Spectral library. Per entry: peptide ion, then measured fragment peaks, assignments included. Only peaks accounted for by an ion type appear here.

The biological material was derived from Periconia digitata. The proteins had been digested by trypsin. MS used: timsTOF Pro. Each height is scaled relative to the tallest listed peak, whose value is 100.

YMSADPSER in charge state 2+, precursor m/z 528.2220
267.111 : 4.63% a2 / 488.239 : 16.81% y4 / 603.269 : 4.35% y5
674.303 : 5.32% y6 / 761.336 : 100.00% y7 / 892.380 : 16.54% y8
ID confidence: 0.99

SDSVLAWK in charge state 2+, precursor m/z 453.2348
262.100 : 5.55% a3 / 290.093 : 11.41% b3 / 316.162 : 5.66% y2-NH3
333.189 : 23.63% y2 / 371.153 : 14.14% b4-H2O / 404.224 : 26.00% y3
517.313 : 74.27% y4 / 573.298 : 3.87% b6 / 616.378 : 27.47% y5
703.410 : 100.00% y6 / 818.433 : 41.36% y7
ID confidence: 0.99